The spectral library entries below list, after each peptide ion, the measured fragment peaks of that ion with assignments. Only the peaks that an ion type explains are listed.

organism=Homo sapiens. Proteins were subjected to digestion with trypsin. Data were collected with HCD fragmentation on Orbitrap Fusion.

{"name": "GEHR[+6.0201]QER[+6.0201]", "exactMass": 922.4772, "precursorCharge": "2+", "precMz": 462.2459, "mz_values": [159.076,164.112,181.139,306.118,310.180,324.132,360.702,369.214,420.229,438.240,453.234,453.733,486.250,583.336,715.362,720.391,743.348], "intensity_values": [12,5,43,8,6,4,32,100,5,16,9,52,10,23,18,15,29], "annotation": ["a2","y1-NH3","y1","b3-H2O","y2","b3","y5-NH3^2","y5^2","y3-H2O","y3","p-H2O^2","p-NH3^2","b4","y4-NH3","a6","y5-NH3","b6"]}
Chance of being right: 0.99

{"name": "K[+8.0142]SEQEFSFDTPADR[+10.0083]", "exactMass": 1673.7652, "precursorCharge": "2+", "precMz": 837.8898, "mz_values": [120.081,185.127,468.243,569.292,684.320,828.877,829.391,831.382,918.424,1065.496,1106.501,1194.543,1538.656], "intensity_values": [18,41,45,100,25,50,24,31,75,74,46,39,40], "annotation": ["immonium F","y1","y4","y5","y6","p-H2O^2","p-NH3^2","y7","y8","y9","b9","y10","y13"]}
Chance of being right: 0.99

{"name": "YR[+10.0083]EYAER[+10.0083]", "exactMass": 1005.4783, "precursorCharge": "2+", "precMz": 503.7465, "mz_values": [136.076,185.127,313.152,330.179,385.206,413.202,422.216,459.224,494.744,548.272,622.284,659.307,665.328,676.303,677.311,693.320,794.368,822.365,825.398], "intensity_values": [76,95,26,20,11,16,10,13,60,47,18,17,20,9,100,50,45,77,29], "annotation": ["immonium Y","y1","b2-NH3","b2","y3","y6-H2O^2","y6^2","b3","p-H2O^2","y4","b4","y5-H2O","a5","b5-NH3","y5","b5","a6","b6","y6-H2O"]}
Chance of being right: 0.99